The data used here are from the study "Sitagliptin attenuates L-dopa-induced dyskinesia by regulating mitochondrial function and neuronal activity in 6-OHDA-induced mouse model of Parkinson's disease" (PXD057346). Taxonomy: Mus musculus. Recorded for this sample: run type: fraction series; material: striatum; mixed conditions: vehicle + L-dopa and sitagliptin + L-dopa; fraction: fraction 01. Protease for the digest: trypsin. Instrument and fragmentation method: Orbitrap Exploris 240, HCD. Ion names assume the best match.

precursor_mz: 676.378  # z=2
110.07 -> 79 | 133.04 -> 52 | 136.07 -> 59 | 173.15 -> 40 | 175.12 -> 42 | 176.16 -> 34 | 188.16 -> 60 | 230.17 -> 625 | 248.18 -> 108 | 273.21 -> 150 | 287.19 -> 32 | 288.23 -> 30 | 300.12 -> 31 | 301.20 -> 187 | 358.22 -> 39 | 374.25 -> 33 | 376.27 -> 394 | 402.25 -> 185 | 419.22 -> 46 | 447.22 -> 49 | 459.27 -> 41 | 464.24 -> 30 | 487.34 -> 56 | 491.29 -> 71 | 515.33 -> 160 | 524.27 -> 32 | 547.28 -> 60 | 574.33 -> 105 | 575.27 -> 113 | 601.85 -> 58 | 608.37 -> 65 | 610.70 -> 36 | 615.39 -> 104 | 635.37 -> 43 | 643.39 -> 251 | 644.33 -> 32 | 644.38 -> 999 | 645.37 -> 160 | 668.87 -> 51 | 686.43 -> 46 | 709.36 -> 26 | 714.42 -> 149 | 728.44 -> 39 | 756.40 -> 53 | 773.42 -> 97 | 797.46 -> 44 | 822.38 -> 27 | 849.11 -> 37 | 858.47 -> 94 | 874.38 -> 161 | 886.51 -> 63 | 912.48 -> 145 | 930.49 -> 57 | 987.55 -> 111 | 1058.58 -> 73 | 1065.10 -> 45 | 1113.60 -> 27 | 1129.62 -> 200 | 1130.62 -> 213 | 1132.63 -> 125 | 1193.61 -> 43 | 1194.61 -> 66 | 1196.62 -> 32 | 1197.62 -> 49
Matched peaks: 230.17: cleaved tag | 273.21: a1 | 301.20: b1 | 374.25: a2 | 376.27: y1 | 402.25: b2 | 487.34: a3 | 491.29: y2 | 515.33: b3 | 574.33: y3-CH4SO | 615.39: a4 | 643.39: b4 | 644.38: prec-CH4SO++ | 645.37: y4-CH4SO | 686.43: a5 | 709.36: y4 | 714.42: b5 | 773.42: y5-CH4SO | 797.46: b6-CH4SO | 886.51: y6-CH4SO | 912.48: b7-CH4SO | 987.55: y7-CH4SO
Assignment: (tmt)-ATLQAM(ox)DK(tmt), probability 99%
Theoretical neutral mass: 1350.7583 Da; Bonds covered: 7 of 7; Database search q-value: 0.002; Source protein: Kynurenine--oxoglutarate transaminase 1 (Kyat1, Q8BTY1); Location: 406-413; Species: Mus musculus; Order not fixed by the main ion series: none